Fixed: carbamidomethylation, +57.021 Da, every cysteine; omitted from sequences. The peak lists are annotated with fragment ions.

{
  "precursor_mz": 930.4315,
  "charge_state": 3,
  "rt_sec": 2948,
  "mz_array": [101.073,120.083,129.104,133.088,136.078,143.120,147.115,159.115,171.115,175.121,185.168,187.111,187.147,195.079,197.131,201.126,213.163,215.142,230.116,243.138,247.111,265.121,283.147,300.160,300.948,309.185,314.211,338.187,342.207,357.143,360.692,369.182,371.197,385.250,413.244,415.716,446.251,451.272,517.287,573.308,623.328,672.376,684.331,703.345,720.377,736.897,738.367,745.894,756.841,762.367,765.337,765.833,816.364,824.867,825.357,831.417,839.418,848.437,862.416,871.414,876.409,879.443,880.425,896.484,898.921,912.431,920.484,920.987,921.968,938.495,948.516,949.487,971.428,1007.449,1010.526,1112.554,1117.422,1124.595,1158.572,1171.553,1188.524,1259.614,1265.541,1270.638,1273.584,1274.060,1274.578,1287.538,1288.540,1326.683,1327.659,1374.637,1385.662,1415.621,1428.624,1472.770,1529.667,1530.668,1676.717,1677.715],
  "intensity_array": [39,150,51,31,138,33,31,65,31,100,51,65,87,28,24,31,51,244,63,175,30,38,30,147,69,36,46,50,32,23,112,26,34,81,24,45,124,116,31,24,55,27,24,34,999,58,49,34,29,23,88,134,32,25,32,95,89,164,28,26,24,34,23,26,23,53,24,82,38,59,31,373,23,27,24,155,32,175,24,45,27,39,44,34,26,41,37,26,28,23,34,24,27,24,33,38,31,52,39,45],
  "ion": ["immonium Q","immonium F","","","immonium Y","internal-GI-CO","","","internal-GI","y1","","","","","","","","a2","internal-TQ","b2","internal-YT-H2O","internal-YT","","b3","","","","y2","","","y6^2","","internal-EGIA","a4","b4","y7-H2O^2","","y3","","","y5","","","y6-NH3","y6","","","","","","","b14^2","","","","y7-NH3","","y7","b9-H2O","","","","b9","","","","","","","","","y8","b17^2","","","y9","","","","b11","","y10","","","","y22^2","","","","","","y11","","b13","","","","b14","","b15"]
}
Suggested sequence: IEGIAGN(deam)HSYQEDDFYTQPGDLYR
Assignment confidence: fairly confident, 90%
Alternative assignments: IEGIAGNHSYQ(deam)EDDFYTQPGDLYR - doubtful, 10%
PTMs: deamidation on N7
Elemental formula: C123H173N31O44
Theoretical neutral mass: 2788.2253 Da
Mass error: +17.0 ppm
Share of listed intensity explained: 61%
Backbone bonds with an ion: 15 of 23
From protein: Catalase (CNY62_08545, A0A1D2LC32)
Position in protein: 406-429
Protein's organism: Brochothrix thermosphacta
Precursor neutral mass: 2788.273 Da

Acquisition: Experimental condition: material: bacterial cells; medium: meat simulation medium; time: exponential growth phase. Peptides were produced with trypsin as the protease. MS instrument: Q Exactive HF-X | fragmentation: HCD.